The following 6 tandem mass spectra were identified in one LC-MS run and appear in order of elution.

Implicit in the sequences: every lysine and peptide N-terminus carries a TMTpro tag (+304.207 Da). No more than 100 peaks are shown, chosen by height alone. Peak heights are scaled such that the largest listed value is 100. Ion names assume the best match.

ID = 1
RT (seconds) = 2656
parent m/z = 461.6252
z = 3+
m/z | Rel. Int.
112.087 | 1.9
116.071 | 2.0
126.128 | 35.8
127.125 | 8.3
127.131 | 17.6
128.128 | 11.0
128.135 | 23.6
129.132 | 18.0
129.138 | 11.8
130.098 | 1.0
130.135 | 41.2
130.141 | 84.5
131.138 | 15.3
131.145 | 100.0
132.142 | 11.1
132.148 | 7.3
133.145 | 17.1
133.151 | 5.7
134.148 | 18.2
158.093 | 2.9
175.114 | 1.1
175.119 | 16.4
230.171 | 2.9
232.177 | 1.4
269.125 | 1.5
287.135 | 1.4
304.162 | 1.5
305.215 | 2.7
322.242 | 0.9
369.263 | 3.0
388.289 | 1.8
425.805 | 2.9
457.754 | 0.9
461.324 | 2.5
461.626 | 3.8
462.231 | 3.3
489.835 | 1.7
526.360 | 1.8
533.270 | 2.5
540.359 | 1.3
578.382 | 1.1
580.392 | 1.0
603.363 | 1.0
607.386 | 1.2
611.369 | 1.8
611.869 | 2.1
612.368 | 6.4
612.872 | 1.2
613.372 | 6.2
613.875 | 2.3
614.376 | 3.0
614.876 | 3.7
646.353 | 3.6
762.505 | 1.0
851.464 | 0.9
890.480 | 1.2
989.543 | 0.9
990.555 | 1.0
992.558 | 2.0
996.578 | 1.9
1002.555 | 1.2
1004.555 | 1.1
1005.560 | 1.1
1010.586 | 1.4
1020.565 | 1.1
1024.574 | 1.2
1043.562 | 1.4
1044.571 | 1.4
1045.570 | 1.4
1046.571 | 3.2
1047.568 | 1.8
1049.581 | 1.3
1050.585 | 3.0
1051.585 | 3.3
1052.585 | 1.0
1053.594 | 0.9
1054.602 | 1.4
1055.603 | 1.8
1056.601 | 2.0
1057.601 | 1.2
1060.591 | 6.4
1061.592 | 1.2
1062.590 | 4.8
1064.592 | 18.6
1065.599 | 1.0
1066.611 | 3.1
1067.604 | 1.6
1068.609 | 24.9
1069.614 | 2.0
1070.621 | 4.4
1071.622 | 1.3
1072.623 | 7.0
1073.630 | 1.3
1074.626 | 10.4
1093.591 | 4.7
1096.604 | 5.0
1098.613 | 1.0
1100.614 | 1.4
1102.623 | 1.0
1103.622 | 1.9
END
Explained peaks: y1 = 175.12; y2 = 304.16; y5 = 533.27; y6 = 646.35; b1(2+) = 369.26; b2(2+) = 425.81; b4(2+) = 489.84; b5(2+) = 540.36; y1-17 = 158.09; y2-17 = 287.14; p(3+) = 461.63; R-17 immonium = 112.09; cleaved tag = 305.22; tag reporter = 126.13; tag reporter = 127.13; tag reporter = 127.13; tag reporter = 128.13; tag reporter = 128.14; tag reporter = 129.13; tag reporter = 129.14; tag reporter = 130.14; tag reporter = 130.14; tag reporter = 131.14; tag reporter = 131.15; tag reporter = 132.14; tag reporter = 132.15; tag reporter = 133.15; tag reporter = 133.15; tag reporter = 134.15
Proposed peptide: KLAGTER (95%)
Formula: C48[13C]14H109N13[15N]4O17; Intensity explained: 71%; Protein match: Spectrin beta chain (Sptbn2, Q68FG2); Residues: 1000-1006; Observed mass: 1381.854 Da

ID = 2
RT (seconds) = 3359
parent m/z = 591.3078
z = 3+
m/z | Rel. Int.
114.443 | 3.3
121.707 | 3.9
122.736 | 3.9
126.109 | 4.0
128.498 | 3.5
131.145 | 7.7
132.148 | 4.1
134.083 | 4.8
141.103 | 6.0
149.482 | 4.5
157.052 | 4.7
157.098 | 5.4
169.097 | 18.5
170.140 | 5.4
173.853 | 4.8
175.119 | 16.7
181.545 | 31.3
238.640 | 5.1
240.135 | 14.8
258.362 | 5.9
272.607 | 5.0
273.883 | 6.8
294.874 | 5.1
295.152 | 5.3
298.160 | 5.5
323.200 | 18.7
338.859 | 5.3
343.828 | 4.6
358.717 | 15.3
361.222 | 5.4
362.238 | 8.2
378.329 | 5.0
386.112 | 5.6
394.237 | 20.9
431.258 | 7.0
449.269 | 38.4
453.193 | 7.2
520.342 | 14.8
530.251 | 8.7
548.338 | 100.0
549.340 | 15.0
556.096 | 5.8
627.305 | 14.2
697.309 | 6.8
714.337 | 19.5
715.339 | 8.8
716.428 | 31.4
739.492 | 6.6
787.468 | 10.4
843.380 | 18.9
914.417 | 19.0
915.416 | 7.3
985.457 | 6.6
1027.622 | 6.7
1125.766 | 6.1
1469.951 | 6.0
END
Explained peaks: y1 = 175.12; y4 = 530.25; y5 = 627.31; y6 = 714.34; y7 = 843.38; y8 = 914.42; y9 = 985.46; b1 = 362.24; b2 = 449.27; b3 = 548.34; b5 = 716.43; b6 = 787.47; y2-17 = 295.15; y6-17 = 697.31; b2-18 = 431.26; a3 = 520.34; int. PA-28 = 141.10; int. PA = 169.10; int. PAA = 240.14; int. PSMH = 453.19; tag reporter = 131.15; tag reporter = 132.15; b3 isotope = 549.34; y6 isotope = 715.34; y8 isotope = 915.42
Proposed peptide: GSVPAAAAESPSMHR (99%)
Formula: C68[13C]7H123N21[15N]2O24S; Intensity explained: 65%; Protein match: Protein piccolo (Pclo, Q9QYX7); Residues: 66-80; Observed mass: 1770.902 Da

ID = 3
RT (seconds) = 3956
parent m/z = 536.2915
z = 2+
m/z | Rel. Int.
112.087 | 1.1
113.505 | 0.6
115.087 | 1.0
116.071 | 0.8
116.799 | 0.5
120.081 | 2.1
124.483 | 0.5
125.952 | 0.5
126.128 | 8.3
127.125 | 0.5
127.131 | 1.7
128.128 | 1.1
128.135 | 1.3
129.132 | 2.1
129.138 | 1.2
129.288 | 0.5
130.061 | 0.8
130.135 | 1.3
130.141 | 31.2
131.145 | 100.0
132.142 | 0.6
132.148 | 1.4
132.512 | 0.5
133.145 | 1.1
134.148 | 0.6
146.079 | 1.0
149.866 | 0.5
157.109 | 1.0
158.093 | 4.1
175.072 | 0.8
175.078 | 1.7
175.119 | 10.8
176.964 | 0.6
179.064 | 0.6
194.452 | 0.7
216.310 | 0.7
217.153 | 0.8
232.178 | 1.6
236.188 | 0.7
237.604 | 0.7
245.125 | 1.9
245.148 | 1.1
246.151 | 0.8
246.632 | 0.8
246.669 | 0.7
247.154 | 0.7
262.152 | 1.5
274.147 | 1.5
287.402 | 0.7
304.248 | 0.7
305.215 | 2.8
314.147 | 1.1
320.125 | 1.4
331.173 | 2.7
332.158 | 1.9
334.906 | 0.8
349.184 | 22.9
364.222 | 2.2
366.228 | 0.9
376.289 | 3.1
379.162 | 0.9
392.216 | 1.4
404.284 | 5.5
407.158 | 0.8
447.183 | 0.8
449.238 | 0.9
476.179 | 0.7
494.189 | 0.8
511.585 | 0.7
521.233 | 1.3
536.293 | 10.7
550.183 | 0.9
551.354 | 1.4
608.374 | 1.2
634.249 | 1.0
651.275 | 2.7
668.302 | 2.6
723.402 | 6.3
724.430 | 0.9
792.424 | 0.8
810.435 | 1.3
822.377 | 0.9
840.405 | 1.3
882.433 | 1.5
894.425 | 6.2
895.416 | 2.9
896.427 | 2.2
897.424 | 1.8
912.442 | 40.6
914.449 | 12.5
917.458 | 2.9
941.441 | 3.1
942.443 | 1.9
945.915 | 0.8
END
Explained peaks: y1 = 175.12; y2 = 262.15; y3 = 349.18; y5 = 521.23; y6 = 668.30; b1 = 404.28; b2 = 551.35; b3 = 608.37; b4 = 723.40; b5 = 810.44; y1-18 = 157.11; y1-17 = 158.09; y2-17 = 245.13; y3-18 = 331.17; y3-17 = 332.16; y4-17 = 447.18; y6-17 = 651.28; b5-18 = 792.42; a1 = 376.29; p(2+) = 536.29; int. FGD = 320.13; int. FGDS = 407.16; R-17 immonium = 112.09; F immonium = 120.08; cleaved tag = 305.22; tag reporter = 126.13; tag reporter = 127.13; tag reporter = 127.13; tag reporter = 128.13; tag reporter = 128.14; tag reporter = 129.13; tag reporter = 129.14; tag reporter = 130.14; tag reporter = 130.14; tag reporter = 131.15; tag reporter = 132.14; tag reporter = 132.15; tag reporter = 133.15; tag reporter = 134.15
Proposed peptide: VFGDSSR (99%)
Formula: C40[13C]7H75N11[15N]2O15; Intensity explained: 68%; Observed mass: 1070.568 Da

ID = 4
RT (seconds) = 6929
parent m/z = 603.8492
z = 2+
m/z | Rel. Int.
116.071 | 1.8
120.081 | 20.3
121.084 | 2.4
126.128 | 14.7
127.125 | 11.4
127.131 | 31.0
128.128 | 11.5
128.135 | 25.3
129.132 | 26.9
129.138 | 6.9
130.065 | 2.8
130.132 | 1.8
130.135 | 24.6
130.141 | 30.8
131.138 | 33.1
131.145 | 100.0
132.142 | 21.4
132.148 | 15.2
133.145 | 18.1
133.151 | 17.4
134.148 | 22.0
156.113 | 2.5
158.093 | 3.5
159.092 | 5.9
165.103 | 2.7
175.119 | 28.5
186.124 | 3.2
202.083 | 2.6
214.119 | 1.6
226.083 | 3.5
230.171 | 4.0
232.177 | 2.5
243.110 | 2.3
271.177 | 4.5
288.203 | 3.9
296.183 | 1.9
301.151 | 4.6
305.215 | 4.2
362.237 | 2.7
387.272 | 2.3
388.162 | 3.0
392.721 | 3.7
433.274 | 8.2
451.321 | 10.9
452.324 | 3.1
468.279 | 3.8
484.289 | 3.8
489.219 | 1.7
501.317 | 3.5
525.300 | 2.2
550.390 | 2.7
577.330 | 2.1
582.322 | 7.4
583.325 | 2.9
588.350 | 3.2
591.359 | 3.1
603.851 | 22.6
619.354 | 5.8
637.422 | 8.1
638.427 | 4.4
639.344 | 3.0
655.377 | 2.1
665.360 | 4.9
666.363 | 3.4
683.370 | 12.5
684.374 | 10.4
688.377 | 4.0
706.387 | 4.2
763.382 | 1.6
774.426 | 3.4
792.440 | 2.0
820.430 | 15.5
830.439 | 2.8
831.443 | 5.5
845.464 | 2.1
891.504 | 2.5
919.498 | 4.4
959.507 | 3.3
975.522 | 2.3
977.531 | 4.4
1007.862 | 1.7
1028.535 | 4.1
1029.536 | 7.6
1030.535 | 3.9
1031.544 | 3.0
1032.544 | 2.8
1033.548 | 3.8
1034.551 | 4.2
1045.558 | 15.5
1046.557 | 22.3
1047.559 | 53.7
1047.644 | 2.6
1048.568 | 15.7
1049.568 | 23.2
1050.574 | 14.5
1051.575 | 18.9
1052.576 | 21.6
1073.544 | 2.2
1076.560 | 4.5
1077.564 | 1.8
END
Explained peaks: y1 = 175.12; y2 = 288.20; y3 = 387.27; y4 = 501.32; y5 = 588.35; y6 = 774.43; y7 = 845.46; b1 = 362.24; b2 = 433.27; b3 = 619.35; b4 = 706.39; b5 = 820.43; b6 = 919.50; y1-17 = 158.09; y2-17 = 271.18; y4-17 = 484.29; b4-18 = 688.38; a3 = 591.36; a5 = 792.44; a6 = 891.50; p(2+) = 603.85; int. SNV = 301.15; int. WSN = 388.16; W immonium = 159.09; cleaved tag = 305.22; tag reporter = 126.13; tag reporter = 127.13; tag reporter = 127.13; tag reporter = 128.13; tag reporter = 128.14; tag reporter = 129.13; tag reporter = 129.14; tag reporter = 130.13; tag reporter = 130.14; tag reporter = 130.14; tag reporter = 131.14; tag reporter = 131.15; tag reporter = 132.14; tag reporter = 132.15; tag reporter = 133.15; tag reporter = 133.15; tag reporter = 134.15
Proposed peptide: GAWSNVLR (99%)
Formula: C48[13C]7H88N14[15N]2O14; Intensity explained: 59%; Observed mass: 1205.684 Da
Likely also present: YGGTFQNVSVK, charge 3, m/z 603.34; its peaks: y1 = 451.32; b2 = 525.30; y2 = 550.39; b3 = 582.32; y3 = 637.42; b4 = 683.37; b5 = 830.44

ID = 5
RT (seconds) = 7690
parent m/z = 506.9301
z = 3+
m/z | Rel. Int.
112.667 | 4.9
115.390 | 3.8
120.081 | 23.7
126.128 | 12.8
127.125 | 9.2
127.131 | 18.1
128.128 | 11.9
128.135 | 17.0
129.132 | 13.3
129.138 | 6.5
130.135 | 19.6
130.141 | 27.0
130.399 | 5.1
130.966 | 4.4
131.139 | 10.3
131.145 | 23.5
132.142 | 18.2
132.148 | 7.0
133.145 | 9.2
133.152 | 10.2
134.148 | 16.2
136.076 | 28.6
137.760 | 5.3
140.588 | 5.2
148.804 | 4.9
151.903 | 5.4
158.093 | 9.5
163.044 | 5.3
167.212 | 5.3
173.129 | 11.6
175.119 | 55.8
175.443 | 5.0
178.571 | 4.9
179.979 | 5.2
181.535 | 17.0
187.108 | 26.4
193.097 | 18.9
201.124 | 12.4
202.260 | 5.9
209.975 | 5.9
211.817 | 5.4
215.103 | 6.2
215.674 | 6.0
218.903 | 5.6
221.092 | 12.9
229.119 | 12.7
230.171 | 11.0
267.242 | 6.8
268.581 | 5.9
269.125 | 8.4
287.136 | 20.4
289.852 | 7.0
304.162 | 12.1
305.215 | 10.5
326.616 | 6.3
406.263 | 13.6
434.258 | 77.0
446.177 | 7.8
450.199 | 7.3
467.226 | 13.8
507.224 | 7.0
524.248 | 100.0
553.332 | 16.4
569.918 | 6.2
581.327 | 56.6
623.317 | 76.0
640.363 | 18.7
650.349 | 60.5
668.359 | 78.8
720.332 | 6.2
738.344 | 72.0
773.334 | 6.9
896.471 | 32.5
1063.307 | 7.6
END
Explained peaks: y1 = 175.12; y2 = 304.16; y3 = 467.23; y4 = 524.25; y5 = 623.32; y6 = 738.34; b1 = 434.26; b2 = 581.33; b3 = 668.36; b5 = 896.47; y1-17 = 158.09; y2-17 = 287.14; y3-17 = 450.20; y6-18 = 720.33; b3-18 = 650.35; a1 = 406.26; a2 = 553.33; a3 = 640.36; int. SI-28 = 173.13; int. DV-28 = 187.11; int. GY-28 = 193.10; int. SI = 201.12; int. DV = 215.10; int. GY = 221.09; int. ID = 229.12; F immonium = 120.08; Y immonium = 136.08; cleaved tag = 305.22; tag reporter = 126.13; tag reporter = 127.13; tag reporter = 127.13; tag reporter = 128.13; tag reporter = 128.14; tag reporter = 129.13; tag reporter = 129.14; tag reporter = 130.14; tag reporter = 130.14; tag reporter = 131.14; tag reporter = 131.15; tag reporter = 132.14; tag reporter = 132.15; tag reporter = 133.15; tag reporter = 133.15; tag reporter = 134.15
Proposed peptide: EFSIDVGYER (99%)
Formula: C62[13C]7H104N14[15N]2O22; Intensity explained: 85%; Protein match: Actin-related protein 3 (Actr3, Q99JY9); Residues: 266-275; Observed mass: 1517.768 Da

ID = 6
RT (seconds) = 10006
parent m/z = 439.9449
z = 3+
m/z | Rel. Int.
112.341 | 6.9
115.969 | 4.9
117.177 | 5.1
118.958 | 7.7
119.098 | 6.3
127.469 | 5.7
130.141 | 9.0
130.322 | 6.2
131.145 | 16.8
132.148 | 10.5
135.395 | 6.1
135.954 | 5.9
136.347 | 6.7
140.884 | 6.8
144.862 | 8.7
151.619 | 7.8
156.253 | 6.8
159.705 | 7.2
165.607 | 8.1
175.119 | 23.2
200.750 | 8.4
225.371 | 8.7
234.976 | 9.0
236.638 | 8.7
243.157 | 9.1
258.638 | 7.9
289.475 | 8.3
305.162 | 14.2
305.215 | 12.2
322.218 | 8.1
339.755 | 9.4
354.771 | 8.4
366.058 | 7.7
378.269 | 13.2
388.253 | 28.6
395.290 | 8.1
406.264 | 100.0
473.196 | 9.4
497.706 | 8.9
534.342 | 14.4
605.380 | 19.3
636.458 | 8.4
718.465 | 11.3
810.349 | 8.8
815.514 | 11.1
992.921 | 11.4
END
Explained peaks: y1 = 175.12; y4 = 534.34; y5 = 605.38; y6 = 718.47; y7 = 815.51; b1 = 406.26; y2-17 = 305.16; a1 = 378.27; cleaved tag = 305.22; tag reporter = 130.14; tag reporter = 131.15; tag reporter = 132.15
Proposed peptide: TPPLALVFR (99%)
Formula: C57[13C]7H105N13[15N]2O14; Intensity explained: 47%; Observed mass: 1316.813 Da

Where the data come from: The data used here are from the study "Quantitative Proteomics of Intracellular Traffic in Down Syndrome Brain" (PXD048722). The sample under study is from Mus musculus. Experimental condition: strain: Ts65Dn x B6C3F1 offspring; material: cerebral cortex synaptic fraction; extract: Triton-insoluble synaptic fraction. The proteins had been digested by trypsin. The spectra were recorded on Orbitrap Fusion.